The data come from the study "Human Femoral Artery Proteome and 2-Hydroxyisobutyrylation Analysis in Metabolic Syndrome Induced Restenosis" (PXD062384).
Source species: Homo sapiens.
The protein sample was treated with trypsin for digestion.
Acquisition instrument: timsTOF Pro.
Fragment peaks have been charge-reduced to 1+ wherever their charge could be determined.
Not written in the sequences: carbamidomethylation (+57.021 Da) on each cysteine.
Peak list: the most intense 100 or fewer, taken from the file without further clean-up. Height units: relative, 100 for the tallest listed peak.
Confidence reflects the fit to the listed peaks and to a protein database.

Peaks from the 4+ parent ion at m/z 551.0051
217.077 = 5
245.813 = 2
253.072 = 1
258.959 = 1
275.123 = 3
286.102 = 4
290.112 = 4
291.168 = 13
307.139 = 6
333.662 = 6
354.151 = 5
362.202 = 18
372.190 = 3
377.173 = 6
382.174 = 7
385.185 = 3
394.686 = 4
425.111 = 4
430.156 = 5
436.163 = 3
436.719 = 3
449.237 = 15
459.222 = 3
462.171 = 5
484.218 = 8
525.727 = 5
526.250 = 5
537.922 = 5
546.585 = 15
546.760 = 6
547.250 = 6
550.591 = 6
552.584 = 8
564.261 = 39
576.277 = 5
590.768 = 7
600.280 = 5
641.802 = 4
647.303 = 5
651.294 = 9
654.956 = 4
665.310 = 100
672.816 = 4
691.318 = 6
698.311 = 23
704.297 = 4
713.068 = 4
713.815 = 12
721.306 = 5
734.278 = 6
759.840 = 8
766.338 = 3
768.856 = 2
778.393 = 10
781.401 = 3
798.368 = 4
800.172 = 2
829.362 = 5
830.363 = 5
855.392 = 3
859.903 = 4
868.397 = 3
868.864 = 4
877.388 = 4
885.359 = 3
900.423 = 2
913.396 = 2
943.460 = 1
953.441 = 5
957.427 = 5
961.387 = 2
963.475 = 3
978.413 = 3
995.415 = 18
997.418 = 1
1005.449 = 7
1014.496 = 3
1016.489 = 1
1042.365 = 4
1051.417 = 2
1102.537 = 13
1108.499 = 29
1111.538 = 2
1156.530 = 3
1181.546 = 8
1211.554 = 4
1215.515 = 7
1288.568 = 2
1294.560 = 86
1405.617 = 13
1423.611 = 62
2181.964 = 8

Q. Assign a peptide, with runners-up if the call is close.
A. HAEQERDELADEITN(+0.98)SASGK - 99%

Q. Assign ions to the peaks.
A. 291.168 (y3) | 362.202 (y4) | 449.237 (y5) | 546.585 (b14^3+) | 547.250 (y11^2+) | 564.261 (y6) | 647.303 (y7-18) | 665.310 (y7) | 759.840 (b13-18^2+) | 768.856 (b13^2+) | 778.393 (y8) | 868.397 (y16^2+) | 995.415 (b8) | 1005.449 (y10-17) | 1108.499 (b9) | 1294.560 (b11) | 1405.617 (b12-18) | 1423.611 (b12)

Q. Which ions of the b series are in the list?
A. b8, b9, b11, b12, b13 and b14.

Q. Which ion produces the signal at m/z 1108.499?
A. The annotation at m/z 1108.499 is b9, which stands for the first 9 residues (HAEQERDEL), charge 1+.